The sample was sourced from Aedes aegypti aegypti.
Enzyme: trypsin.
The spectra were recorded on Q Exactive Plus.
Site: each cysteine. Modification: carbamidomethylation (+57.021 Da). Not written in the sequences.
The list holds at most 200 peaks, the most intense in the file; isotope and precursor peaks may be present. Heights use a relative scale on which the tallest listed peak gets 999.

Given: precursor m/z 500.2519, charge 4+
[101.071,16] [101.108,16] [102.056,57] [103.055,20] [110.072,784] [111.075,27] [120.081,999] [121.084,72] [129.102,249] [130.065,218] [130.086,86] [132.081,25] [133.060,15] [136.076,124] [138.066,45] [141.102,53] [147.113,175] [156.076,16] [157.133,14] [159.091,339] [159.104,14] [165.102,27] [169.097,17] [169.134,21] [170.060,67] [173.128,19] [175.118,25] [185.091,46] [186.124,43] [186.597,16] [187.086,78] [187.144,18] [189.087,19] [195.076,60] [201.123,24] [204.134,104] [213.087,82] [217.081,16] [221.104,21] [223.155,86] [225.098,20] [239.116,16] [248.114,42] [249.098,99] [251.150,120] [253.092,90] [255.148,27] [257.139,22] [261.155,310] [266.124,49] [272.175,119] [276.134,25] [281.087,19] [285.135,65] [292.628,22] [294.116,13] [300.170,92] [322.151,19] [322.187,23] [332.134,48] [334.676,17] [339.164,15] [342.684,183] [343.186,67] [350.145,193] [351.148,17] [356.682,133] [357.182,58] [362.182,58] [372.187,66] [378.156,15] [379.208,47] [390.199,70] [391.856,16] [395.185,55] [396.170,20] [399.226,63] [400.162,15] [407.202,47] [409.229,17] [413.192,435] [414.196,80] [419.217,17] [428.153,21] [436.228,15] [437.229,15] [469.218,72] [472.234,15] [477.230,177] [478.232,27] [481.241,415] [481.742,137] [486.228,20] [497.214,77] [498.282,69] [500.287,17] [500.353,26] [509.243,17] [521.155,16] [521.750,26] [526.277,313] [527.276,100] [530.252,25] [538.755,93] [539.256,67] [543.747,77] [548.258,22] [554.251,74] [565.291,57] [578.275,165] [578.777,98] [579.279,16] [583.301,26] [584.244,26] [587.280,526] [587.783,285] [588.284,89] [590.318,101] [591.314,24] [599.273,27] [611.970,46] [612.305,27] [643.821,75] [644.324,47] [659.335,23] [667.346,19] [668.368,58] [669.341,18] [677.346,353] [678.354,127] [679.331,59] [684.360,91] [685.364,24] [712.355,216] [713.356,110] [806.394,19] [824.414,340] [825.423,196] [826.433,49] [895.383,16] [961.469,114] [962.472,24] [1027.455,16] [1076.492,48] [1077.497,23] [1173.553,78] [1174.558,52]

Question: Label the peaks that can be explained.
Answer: 147.113 -> y1 | 204.134 -> y2 | 261.155 -> y3 | 390.199 -> y4 | 477.230 -> y5 | 239.116 -> y5^2 | 590.318 -> y6 | 677.346 -> y7 | 824.414 -> y8 | 961.469 -> y9 | 481.241 -> y9^2 | 1076.492 -> y10 | 538.755 -> y10^2 | 1173.553 -> y11 | 587.280 -> y11^2 | 391.856 -> y11^3 | 643.821 -> y12^2 | 276.134 -> b2 | 413.192 -> b3 | 526.277 -> b4 | 712.355 -> b5 | 356.682 -> b5^2 | 129.102 -> y1-H2O | 130.086 -> y1-NH3 | 186.124 -> y2-H2O | 372.187 -> y4-H2O | 186.597 -> y4-H2O^2 | 659.335 -> y7-H2O | 472.234 -> y9-H2O^2 | 578.275 -> y11-H2O^2 | 395.185 -> b3-H2O | 396.170 -> b3-NH3 | 498.282 -> a4 | 684.360 -> a5 | 173.128 -> SL-CO internal | 185.091 -> PD-CO internal | 189.087 -> SE-CO internal | 201.123 -> SL internal | 213.087 -> PD internal | 217.081 -> SE internal | 223.155 -> HI-CO internal | 225.098 -> DH-CO internal | 251.150 -> HI internal | 253.092 -> DH internal | 257.139 -> HF-CO internal | 266.124 -> QH internal | 272.175 -> IW-CO internal | 285.135 -> HF internal | 300.170 -> IW internal | 350.145 -> PDH internal | 379.208 -> QHI internal | 400.162 -> DHF internal | 437.229 -> HIW internal | 497.214 -> PDHF internal | 565.291 -> QHIW internal | 584.244 -> PDHFS internal | 101.071 -> immonium Q | 101.108 -> immonium K | 102.056 -> immonium E | 110.072 -> immonium H | 120.081 -> immonium F | 159.091 -> immonium W | 111.075 -> immonium H iso1 | 121.084 -> immonium F iso1 | 351.148 -> PDH internal iso1 | 357.182 -> b5^2 iso1 | 414.196 -> b3 iso1 | 478.232 -> y5 iso1 | 481.742 -> y9^2 iso1 | 527.276 -> b4 iso1 | 539.256 -> y10^2 iso1 | 578.777 -> y11-H2O^2 iso1 | 579.279 -> y11-H2O^2 iso2 | 587.783 -> y11^2 iso1 | 588.284 -> y11^2 iso2 | 644.324 -> y12^2 iso1 | 678.354 -> y7 iso1 | 685.364 -> a5 iso1 | 713.356 -> b5 iso1 | 825.423 -> y8 iso1 | 826.433 -> y8 iso2 | 962.472 -> y9 iso1 | 1077.497 -> y10 iso1 | 1174.558 -> y11 iso1

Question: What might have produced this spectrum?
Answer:
1. FQHIWIPDHFSLSEGGK	0.99

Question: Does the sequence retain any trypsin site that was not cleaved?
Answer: No missed cleavages.

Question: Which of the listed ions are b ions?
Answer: b2, b3, b4 and b5.